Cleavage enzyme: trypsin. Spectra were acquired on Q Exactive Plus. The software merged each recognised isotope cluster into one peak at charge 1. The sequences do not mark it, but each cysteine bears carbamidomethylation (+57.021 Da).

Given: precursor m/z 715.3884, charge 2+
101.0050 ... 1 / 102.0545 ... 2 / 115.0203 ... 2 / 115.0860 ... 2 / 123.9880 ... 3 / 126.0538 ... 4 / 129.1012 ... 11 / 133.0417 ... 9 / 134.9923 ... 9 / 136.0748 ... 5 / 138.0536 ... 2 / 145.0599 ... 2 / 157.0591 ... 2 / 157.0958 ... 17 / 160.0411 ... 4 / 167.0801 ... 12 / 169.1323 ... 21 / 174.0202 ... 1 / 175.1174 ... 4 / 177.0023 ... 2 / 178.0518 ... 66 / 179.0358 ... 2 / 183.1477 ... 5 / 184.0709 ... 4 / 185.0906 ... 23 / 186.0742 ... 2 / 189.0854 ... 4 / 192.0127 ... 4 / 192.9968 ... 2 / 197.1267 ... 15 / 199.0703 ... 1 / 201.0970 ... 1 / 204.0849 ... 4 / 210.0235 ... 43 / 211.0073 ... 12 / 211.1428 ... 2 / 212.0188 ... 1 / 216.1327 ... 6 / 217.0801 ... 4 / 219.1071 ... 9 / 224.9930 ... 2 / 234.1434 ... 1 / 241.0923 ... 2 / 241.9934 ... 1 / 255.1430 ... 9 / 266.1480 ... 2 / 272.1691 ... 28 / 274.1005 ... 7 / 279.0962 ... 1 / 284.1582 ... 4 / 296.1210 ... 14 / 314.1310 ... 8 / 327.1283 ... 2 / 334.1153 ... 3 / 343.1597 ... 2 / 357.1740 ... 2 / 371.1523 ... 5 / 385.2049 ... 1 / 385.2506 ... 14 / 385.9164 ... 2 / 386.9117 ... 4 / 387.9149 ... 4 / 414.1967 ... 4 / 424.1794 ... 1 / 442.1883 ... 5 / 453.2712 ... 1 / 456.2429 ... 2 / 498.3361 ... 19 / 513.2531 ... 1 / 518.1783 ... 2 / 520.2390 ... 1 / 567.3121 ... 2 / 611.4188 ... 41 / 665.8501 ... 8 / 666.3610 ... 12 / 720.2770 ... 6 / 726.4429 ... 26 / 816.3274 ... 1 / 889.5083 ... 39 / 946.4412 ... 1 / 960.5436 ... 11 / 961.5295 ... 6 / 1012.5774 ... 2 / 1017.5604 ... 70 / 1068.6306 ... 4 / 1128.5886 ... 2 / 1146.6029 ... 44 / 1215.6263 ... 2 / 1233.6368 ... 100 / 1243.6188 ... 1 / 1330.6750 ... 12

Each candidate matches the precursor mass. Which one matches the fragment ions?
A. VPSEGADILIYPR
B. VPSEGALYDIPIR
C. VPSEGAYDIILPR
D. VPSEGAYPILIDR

C.

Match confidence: near certain
Ions assigned:
* 102.0545 = immonium E
* 136.0748 = immonium Y
* 157.0958 = int(PS-CO)
* 167.0801 = int(PS-H2O)
* 169.1323 = a2
* 175.1174 = y1
* 183.1477 = int(LP-CO)
* 185.0906 = int(PS)
* 189.0854 = int(SE-CO)
* 197.1267 = b2
* 199.0703 = int(SE-H2O)
* 211.1428 = int(LP)
* 217.0801 = int(SE)
* 255.1430 = y2-NH3
* 266.1480 = b3-H2O
* 272.1691 = y2
* 274.1005 = int(SEG)
* 279.0962 = int(YD)
* 284.1582 = b3
* 296.1210 = int(PSE-H2O)
* 314.1310 = int(PSE)
* 371.1523 = int(PSEG)
* 385.2506 = y3
* 442.1883 = int(PSEGA)
* 498.3361 = y4
* 611.4188 = y5
* 665.8501 = y12 2+
* 726.4429 = y6
* 889.5083 = y7
* 960.5436 = y8
* 1017.5604 = y9
* 1128.5886 = y10-H2O
* 1146.6029 = y10
* 1215.6263 = y11-H2O
* 1233.6368 = y11
* 1330.6750 = y12